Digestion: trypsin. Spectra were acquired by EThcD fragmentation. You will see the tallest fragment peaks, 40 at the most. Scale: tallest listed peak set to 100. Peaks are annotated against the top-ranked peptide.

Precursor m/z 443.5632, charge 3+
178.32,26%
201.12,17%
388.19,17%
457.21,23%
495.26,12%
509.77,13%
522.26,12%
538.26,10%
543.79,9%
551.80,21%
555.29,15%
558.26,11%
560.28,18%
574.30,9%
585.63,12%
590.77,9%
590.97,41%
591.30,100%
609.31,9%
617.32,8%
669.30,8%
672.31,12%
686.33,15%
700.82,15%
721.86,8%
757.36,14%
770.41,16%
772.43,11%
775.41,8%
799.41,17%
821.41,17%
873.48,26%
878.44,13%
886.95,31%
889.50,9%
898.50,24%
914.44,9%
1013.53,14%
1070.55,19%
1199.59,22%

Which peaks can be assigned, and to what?
y8+ (889.50), y9++ (509.77), z5+ (560.28), z7+ (772.43), z8+ (873.48), c3+ (457.21), c4+ (558.26), c6+ (770.41), c7+ (898.50), c8+ (1013.53), c9+ (1070.55), c10+ (1199.59), y10-H2O++ (574.30)

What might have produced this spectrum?
YFETLVKDGEK [0.99]

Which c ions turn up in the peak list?
c3, c4, c6, c7, c8, c9 and c10.